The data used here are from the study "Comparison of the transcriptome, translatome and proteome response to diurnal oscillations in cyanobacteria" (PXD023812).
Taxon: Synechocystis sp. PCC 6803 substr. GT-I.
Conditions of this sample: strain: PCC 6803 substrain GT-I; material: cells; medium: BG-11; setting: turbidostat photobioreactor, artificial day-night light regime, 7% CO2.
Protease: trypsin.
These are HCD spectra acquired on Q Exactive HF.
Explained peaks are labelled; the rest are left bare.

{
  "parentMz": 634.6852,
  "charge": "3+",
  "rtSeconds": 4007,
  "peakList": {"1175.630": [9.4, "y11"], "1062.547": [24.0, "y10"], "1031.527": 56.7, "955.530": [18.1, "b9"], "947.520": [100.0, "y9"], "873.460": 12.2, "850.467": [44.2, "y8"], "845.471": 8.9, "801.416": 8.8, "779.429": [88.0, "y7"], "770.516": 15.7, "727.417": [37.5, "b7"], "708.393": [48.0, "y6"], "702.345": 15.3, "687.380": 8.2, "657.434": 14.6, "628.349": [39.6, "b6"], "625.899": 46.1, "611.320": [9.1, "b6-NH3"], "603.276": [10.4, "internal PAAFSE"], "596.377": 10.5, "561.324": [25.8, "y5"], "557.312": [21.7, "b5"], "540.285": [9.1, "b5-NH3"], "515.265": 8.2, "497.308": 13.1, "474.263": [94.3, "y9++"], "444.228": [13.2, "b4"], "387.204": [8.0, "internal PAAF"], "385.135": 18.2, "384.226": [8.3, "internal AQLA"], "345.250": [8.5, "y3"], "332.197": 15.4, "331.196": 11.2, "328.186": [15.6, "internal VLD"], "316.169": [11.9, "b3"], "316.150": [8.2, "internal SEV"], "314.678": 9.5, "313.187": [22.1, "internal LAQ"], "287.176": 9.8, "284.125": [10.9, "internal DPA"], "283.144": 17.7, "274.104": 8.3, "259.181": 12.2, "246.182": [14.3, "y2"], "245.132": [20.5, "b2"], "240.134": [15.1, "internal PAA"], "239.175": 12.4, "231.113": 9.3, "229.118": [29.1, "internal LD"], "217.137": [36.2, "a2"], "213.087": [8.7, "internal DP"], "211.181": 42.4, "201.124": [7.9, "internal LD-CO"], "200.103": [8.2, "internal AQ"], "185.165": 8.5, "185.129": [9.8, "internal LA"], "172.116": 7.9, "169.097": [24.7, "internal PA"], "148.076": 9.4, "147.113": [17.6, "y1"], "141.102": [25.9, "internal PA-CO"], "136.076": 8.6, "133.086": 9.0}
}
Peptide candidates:
1. MLAQLAVLDPAAFSEVVK (confidence 0.99)
Modified residues: none
Theoretical neutral mass: 1901.0332 Da
Matched intensity: 68%
Backbone bonds with an ion: 15 of 17
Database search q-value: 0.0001
Species: Synechocystis sp.
Neutral mass: 1901.034 Da
Order taken from the database: M1-L2, S14-E15